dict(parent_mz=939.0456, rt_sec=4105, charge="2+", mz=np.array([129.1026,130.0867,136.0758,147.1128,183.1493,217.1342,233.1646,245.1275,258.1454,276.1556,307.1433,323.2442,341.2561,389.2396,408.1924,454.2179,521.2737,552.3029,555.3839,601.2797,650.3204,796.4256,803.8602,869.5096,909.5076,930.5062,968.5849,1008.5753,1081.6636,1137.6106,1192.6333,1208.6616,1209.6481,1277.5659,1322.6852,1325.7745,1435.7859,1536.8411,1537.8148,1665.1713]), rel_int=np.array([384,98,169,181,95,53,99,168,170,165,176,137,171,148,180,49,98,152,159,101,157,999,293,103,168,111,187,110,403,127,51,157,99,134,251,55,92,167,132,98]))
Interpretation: KLVTLNAEVIPFYLEK, 99%
Mods: none; Formula: C90H145N19O24; Error: +3.0 ppm; Intensity explained: 75%; Bond coverage: 12 of 15; Protein match: Glutathione S-transferase S1 (GstS1, P41043); Location: 163-178; Organism: Drosophila melanogaster; Residues the ladder does not order: K1-V3, P11-F12
Peak annotations:
129.1026 y1-H2O+
130.0867 y1-NH3+
136.0758 immonium Y
147.1128 y1+
217.1342 internal-PF-CO
245.1275 internal-PF
258.1454 y2-H2O+
276.1556 y2+
323.2442 b3-H2O+
341.2561 b3+
389.2396 y3+
408.1924 internal-PFY
521.2737 internal-IPFY
552.3029 y4+
555.3839 b5+
650.3204 internal-PFYLE
796.4256 y6+
869.5096 b8+
909.5076 y7+
968.5849 b9+
1008.5753 y8+
1081.6636 b10+
1137.6106 y9+
1208.6616 y10+
1325.7745 b12+
1435.7859 y12+
1536.8411 y13+

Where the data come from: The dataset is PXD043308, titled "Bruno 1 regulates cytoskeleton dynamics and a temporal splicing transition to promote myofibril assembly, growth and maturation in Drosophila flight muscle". The sample is from Drosophila melanogaster. Sample conditions: material: flight muscle. Proteolysis was carried out with trypsin. Instrument: Q Exactive HF; fragmentation: HCD.